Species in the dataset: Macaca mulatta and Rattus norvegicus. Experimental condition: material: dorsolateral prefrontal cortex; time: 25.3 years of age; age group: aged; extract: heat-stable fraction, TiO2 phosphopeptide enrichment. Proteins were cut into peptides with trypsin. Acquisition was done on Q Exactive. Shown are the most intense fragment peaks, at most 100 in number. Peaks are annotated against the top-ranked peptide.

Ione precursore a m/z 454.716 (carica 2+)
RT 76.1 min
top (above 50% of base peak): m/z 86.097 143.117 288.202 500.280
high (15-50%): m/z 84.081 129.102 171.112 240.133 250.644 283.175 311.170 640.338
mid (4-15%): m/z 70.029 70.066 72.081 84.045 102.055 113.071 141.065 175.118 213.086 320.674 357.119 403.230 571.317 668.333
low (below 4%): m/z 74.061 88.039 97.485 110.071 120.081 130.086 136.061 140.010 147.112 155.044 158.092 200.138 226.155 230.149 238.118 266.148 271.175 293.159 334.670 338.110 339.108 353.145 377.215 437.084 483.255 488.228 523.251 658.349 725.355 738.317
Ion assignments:
288.20 y2
143.12 a2
86.10 imm(L/I)
500.28 y4
640.34 y6-H3PO4
240.13 b3-H3PO4
250.64 y4++
171.11 b2
311.17 b4-H3PO4
70.07 imm(P)
571.32 y5
175.12 y1
320.67 y6-H3PO4++
403.23 y3
213.09 int(PD)
338.11 b3
483.26 y4-NH3
738.32 y6
377.22 y7-H3PO4++
271.18 y2-NH3
88.04 imm(D)
158.09 y1-NH3
523.25 b6-H3PO4
Candidates:
1) GLS[Phospho]APDLR, 0.99
Explained intensity: 73% | Bond coverage: 6 of 7 | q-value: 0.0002 | Order not shown by the fragments: G1-L2